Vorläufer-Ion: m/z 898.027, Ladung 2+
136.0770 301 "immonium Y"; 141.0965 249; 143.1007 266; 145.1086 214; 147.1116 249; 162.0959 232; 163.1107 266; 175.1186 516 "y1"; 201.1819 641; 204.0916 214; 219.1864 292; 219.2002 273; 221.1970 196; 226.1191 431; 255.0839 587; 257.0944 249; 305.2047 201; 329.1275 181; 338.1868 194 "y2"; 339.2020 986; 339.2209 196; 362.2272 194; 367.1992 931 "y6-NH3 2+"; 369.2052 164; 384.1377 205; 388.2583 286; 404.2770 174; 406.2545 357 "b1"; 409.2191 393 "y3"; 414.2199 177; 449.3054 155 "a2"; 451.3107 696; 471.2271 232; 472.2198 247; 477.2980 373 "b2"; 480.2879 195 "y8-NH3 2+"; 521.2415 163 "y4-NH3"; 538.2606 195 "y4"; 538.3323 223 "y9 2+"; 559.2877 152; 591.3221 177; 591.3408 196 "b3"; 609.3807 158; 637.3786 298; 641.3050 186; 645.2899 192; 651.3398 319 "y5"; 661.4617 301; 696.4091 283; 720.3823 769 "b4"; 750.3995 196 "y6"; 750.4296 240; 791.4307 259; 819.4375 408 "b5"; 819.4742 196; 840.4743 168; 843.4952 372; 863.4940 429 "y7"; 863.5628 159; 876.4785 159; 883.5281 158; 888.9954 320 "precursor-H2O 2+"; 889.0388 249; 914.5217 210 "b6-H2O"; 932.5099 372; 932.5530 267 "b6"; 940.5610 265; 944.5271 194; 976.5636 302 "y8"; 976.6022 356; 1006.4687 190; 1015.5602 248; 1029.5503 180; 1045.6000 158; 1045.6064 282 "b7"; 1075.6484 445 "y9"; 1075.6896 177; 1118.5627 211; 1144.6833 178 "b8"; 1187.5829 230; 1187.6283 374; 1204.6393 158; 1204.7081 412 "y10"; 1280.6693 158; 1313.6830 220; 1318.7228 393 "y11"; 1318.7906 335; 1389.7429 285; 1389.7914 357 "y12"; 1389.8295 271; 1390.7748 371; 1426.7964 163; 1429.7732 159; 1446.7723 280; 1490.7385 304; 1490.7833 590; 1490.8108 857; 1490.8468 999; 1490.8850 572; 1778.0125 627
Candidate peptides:
* [iTRAQ8plex]-TANEVIIVIEAYR [0.99]
Mods: an iTRAQ 8-plex tag on the N-terminus
Elemental formula: C74[13C]7H135N20[15N]O24
Calculated monoisotopic mass: 1794.0194 Da
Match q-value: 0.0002
Measured neutral mass: 1794.039 Da
Residues whose order the peaks leave open: none

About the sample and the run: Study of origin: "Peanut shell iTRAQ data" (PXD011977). Derived from Arachis hypogaea. The sample: run type: fraction series; material: shell; extract: high-pH reversed-phase peptide fraction; itraq channels: mixed treatment conditions. The proteins were cleaved with trypsin. MS used: TripleTOF 5600.